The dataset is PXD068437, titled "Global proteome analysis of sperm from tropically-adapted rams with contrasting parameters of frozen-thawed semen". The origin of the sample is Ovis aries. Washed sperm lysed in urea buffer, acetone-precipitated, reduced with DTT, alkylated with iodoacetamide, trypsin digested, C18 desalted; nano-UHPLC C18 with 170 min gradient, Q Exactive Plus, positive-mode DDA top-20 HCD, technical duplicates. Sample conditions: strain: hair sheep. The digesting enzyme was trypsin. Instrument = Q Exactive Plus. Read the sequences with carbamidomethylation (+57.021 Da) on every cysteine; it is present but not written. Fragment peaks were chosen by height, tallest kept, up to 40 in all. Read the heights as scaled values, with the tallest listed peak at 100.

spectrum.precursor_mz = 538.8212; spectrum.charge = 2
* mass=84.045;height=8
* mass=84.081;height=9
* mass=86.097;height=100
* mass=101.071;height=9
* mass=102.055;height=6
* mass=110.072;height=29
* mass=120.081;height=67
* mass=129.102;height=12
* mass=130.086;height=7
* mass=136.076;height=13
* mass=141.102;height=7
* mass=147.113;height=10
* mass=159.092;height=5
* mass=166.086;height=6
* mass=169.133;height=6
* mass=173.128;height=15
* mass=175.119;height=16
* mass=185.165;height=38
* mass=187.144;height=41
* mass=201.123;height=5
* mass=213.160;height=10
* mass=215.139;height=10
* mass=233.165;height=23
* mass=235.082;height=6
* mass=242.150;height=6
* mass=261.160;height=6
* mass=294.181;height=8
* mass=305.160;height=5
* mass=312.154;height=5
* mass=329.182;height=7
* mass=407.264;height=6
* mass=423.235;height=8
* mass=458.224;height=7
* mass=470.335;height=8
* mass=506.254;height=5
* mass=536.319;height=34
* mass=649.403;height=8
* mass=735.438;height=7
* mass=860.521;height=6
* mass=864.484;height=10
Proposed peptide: VLESIQIFK, confident
Modifications: none; Formula: C51H85N11O14; Precursor mass error: +0.1 ppm; Neutral mass: 1075.628 Da
Identified fragments:
immonium E-H2O: 84.05
immonium K-NH3: 84.08
immonium L/I: 86.10
immonium Q: 101.07
immonium E: 102.06
immonium F: 120.08
y1-H2O: 129.10
y1-NH3: 130.09
y1: 147.11
SI-CO internal: 173.13
a2: 185.17
SI internal: 201.12
b2: 213.16
IF-CO internal: 233.17
IQ internal: 242.15
IF internal: 261.16
y2: 294.18
SIQ internal: 329.18
y3: 407.26
ESIQ internal: 458.22
y6: 735.44
y7: 864.48